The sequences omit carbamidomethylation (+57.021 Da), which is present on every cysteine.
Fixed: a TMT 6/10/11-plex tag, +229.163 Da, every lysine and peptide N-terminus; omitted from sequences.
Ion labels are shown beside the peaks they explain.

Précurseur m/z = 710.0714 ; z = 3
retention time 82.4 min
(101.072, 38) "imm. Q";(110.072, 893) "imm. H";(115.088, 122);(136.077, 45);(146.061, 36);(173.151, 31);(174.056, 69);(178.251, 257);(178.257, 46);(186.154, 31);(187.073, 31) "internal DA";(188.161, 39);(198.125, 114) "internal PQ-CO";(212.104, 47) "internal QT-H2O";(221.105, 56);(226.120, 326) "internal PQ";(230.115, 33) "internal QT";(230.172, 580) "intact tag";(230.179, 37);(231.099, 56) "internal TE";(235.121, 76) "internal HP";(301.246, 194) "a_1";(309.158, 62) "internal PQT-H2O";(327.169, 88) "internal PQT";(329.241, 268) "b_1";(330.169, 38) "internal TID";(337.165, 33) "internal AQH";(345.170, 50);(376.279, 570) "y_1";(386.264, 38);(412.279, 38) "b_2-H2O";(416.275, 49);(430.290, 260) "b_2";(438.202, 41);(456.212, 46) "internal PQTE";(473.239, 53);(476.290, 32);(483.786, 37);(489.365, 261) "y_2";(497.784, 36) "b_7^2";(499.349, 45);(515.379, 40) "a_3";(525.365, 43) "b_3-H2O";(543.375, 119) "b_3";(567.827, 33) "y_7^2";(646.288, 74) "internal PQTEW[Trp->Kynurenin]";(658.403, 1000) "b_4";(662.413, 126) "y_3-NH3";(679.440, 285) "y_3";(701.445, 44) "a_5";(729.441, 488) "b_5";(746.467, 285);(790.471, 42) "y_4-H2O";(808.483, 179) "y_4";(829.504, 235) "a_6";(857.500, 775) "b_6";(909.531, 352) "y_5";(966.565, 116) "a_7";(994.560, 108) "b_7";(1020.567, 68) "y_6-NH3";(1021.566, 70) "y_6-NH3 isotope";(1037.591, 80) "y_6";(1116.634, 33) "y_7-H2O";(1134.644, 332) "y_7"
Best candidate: VTIDAQHPQTEW[Trp->Kynurenin]IK
Posterior probability: 0.90
Chemical formula: C90[13C]8H156N22[15N]2O28; Theoretical neutral mass: 2127.1730 Da; Matched intensity: 86%; Protein: Threonylcarbamoyl-AMP synthase (Dhaf_4831, B8FZ74); Order not shown by the fragments: none

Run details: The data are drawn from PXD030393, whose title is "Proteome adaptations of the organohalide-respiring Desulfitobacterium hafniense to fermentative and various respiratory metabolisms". The sample originates from Desulfitobacterium hafniense DCB-2. Proteins were cut into peptides with trypsin. Fragmentation: HCD; instrument: Orbitrap Fusion Lumos.